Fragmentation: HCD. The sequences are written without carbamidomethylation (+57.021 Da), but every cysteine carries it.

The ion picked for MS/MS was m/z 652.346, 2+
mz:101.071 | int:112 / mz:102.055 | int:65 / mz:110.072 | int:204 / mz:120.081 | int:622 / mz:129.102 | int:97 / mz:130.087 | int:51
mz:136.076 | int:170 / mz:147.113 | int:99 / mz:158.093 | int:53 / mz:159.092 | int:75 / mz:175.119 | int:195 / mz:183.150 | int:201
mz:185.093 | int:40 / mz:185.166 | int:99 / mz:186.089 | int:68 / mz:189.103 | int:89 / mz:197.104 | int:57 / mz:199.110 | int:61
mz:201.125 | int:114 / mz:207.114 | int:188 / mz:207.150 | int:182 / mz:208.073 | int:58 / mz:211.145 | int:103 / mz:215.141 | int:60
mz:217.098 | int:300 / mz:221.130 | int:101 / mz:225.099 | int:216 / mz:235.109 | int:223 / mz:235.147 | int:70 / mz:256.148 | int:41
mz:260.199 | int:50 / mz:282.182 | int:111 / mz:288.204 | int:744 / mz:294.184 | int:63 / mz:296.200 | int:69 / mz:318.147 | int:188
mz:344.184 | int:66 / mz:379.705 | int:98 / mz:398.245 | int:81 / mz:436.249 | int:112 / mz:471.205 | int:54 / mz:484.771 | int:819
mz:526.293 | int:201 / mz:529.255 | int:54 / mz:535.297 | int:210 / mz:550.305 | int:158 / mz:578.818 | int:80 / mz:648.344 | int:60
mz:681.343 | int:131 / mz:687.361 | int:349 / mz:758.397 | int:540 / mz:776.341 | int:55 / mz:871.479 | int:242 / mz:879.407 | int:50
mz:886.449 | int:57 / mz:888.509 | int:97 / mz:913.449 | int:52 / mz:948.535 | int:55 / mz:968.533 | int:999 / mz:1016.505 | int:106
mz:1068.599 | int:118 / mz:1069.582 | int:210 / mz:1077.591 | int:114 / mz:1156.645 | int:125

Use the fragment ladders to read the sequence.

From precursor m/z 652.346 and charge 2+, the neutral mass comes to 1302.677 Da.

y ladder, starting at 19.018 for water plus a proton, read from the C-terminus:
y1 175.119: +156.101 = R
y2 288.204: +113.085 = L/I
y4 550.305: +262.101 = a gap, perhaps D + F
y5 687.361: +137.056 = H
y6 758.397: +71.036 = A
y7 871.479: +113.082 = L/I
y8 968.533: +97.054 = P
y9 1069.582: +101.049 = T
Final y -> MH+: 234.10 = a gap, perhaps A + Y, or F + S, or H + P

Putting the steps together: [234.10]TPLAH[262.101]LR. This is not a full sequence. L stands for leucine or isoleucine, which have the same mass.

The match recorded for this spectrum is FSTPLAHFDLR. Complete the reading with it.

- FS: calculated 234.100, observed 234.10
- FD: calculated 262.095, observed 262.101
Its calculated mass is 1302.672 Da, and the precursor gives 1302.677.

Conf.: firm
Assignments:
- y(8), 968.53
- y(8)^2+, 484.77
- y(2), 288.20
- F immonium, 120.08
- y(6), 758.40
- y(5), 687.36
- b(2)-18, 217.10
- y(7), 871.48
- b(2), 235.11
- y(9), 1069.58
- y(9)^2+, 535.30
- H immonium, 110.07
- y(9)-18^2+, 526.29
- internal PL-28, 183.15
- y(1), 175.12
- b(3)-18, 318.15
- a(2), 207.11
- y(4), 550.31
- y(7)^2+, 436.25
- internal PLA, 282.18
- internal PL, 211.15
- y(6)^2+, 379.71
- y(10)^2+, 578.82
- y(5)^2+, 344.18
- internal TP, 199.11
- y(1)-17, 158.09